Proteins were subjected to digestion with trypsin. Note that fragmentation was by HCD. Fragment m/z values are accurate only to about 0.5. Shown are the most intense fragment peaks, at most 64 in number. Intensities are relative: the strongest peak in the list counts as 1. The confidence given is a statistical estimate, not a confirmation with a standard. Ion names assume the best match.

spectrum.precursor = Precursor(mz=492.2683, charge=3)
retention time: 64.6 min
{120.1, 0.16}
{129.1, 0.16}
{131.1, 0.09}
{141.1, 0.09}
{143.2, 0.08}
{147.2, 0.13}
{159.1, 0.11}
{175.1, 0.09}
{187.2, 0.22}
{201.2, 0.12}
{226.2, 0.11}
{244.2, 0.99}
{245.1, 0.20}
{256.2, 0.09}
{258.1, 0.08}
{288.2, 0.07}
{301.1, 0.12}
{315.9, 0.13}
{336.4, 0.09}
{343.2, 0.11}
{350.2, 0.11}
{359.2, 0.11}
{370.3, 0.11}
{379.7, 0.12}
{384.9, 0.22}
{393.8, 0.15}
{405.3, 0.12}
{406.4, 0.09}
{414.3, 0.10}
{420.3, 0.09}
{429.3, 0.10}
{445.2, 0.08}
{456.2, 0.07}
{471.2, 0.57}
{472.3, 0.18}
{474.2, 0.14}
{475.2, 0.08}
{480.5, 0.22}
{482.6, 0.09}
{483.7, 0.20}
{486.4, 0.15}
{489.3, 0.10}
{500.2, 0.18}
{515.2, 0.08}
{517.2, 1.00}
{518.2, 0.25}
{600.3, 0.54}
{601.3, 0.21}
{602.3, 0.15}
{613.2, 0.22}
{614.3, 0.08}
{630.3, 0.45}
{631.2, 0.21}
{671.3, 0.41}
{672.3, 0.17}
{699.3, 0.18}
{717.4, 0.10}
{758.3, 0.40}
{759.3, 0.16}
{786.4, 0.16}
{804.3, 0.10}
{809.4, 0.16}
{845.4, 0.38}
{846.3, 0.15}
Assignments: y1+ +K (147.2) | y2+ +P (244.2) | y3+ +V (343.2) | y5+ +GA (471.2) | y6+ +E (600.3) | y7+ +A (671.3) | y7++ (336.4) | y8+ +S (758.3) | y8++ (379.7) | y9+ +S (845.4) | b4+ (517.2) | b5+ +L (630.3) | b5++ (315.9) | b6+ +S (717.4) | b6++ (359.2) | b7+ +S (804.3) | b4-NH3+ (500.2) | b5-NH3+ (613.2) | b6-H2O+ (699.3) | b7-H2O+ (786.4) | b7-H2O++ (393.8) | a4+ (489.3) | y4+ or y9-H2O++ (414.3) | precursor-H2O+++ (486.4) | immonium F (120.1) | y5+ M+1 (472.3) | b4+ M+1 (518.2) | y6+ M+1 (601.3) | b5-NH3+ M+1 (614.3) | b5+ M+1 (631.2) | y7+ M+1 (672.3) | y8+ M+1 (759.3) | y9+ M+1 (846.3)
Suggested sequence: (cam)-KSPFLSSAEGAVPK - tentative, 40%; K(cam)SPFLSSAEGAVPK - speculative, 30%
Same sequence; the site is what is uncertain.